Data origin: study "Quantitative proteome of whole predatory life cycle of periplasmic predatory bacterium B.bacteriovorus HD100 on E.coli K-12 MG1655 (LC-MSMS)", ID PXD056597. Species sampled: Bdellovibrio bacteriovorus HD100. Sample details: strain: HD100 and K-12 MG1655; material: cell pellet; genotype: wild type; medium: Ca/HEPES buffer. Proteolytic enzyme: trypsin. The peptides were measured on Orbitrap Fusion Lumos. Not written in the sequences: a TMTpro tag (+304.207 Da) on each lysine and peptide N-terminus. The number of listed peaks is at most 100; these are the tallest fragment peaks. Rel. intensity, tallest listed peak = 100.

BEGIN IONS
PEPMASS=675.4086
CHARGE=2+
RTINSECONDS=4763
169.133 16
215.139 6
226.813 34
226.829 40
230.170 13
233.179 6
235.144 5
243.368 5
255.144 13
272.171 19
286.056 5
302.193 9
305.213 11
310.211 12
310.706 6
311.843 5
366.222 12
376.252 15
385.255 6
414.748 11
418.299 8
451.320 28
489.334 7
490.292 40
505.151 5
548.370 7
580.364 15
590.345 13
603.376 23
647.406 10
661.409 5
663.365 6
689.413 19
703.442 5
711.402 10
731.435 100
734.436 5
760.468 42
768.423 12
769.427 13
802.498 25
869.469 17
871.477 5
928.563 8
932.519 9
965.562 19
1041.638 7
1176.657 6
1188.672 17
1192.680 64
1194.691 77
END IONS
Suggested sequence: LGDVIYIPR
ID confidence: 50%
Close rivals: LGDVLYIPR 50%
I/L variants: identical fragment masses.
Measured neutral mass: 1348.803 Da
Explained peaks, taking the likeliest candidate:
mz,ion
272.171,y2
385.255,y3
661.409,y5
760.468,y6
932.519,y8
418.299,b1
590.345,b3
689.413,b4
802.498,b5
965.562,b6
255.144,y2-NH3
305.213,intact tag
Likely interfering peptide: ANLQPVLITGMEK/3 at m/z 674.73, with y1 451.320, b2 490.292, y2 580.364, b3 603.376, y3 711.402, b4 731.435, y4 768.423, y5 869.469